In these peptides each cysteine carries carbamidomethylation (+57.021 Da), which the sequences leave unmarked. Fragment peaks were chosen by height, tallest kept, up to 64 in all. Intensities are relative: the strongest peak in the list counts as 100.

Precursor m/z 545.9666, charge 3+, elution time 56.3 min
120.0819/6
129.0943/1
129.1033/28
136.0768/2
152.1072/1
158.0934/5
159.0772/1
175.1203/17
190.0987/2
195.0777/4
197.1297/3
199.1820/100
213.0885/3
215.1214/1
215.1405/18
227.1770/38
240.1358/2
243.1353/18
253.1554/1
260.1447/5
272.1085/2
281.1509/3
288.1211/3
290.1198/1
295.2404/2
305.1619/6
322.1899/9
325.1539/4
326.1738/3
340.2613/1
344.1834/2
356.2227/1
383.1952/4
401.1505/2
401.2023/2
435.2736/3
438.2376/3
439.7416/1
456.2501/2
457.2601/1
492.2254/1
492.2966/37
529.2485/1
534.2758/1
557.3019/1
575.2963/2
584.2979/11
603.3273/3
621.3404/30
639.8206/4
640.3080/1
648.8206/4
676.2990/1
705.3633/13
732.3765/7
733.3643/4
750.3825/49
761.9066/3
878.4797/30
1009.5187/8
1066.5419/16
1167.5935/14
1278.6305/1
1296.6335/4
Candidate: LLLETGMKEEGLFR
How sure: 99%
Modifications: none
Elemental formula: C73H122N18O22S
Calculated mass: 1634.8702 Da
Mass error: +4.8 ppm
Matched intensity: 85%
Cleavages seen: 13 of 13
Protein match: Rho GTPase-activating protein 17 (ARHGAP17, Q68EM7)
Taxon: Homo sapiens
Residues whose order the peaks leave open: none
Ion assignments:
120.0819/6 (imm F)
129.0943/1 (unknown)
129.1033/28 (unknown)
136.0768/2 (unknown)
152.1072/1 (unknown)
158.0934/5 (y1-NH3)
159.0772/1 (int TG)
175.1203/17 (y1)
190.0987/2 (unknown)
195.0777/4 (unknown)
197.1297/3 (unknown)
199.1820/100 (a2)
213.0885/3 (unknown)
215.1214/1 (unknown)
215.1405/18 (int LE-CO)
227.1770/38 (b2)
240.1358/2 (unknown)
243.1353/18 (int LE)
253.1554/1 (unknown)
260.1447/5 (int MK)
272.1085/2 (int TGM-H2O)
281.1509/3 (unknown)
288.1211/3 (int ETG)
290.1198/1 (int TGM)
295.2404/2 (unknown)
305.1619/6 (y2-NH3)
322.1899/9 (y2)
325.1539/4 (unknown)
326.1738/3 (int LET-H2O)
340.2613/1 (b3)
344.1834/2 (int LET)
356.2227/1 (int LLE)
383.1952/4 (unknown)
401.1505/2 (unknown)
401.2023/2 (unknown)
435.2736/3 (y3)
438.2376/3 (unknown)
439.7416/1 (y7 2+)
456.2501/2 (unknown)
457.2601/1 (unknown)
492.2254/1 (unknown)
492.2966/37 (y4)
529.2485/1 (unknown)
534.2758/1 (unknown)
557.3019/1 (unknown)
575.2963/2 (y10-H2O 2+)
584.2979/11 (y10 2+)
603.3273/3 (y5-H2O)
621.3404/30 (y5)
639.8206/4 (y11-H2O 2+)
640.3080/1 (y11-NH3 2+)
648.8206/4 (y11 2+)
676.2990/1 (unknown)
705.3633/13 (y12 2+)
732.3765/7 (y6-H2O)
733.3643/4 (unknown)
750.3825/49 (y6)
761.9066/3 (y13 2+)
878.4797/30 (y7)
1009.5187/8 (y8)
1066.5419/16 (y9)
1167.5935/14 (y10)
1278.6305/1 (y11-H2O)
1296.6335/4 (y11)

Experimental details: The sample originates from Homo sapiens. How were the ions fragmented? By HCD.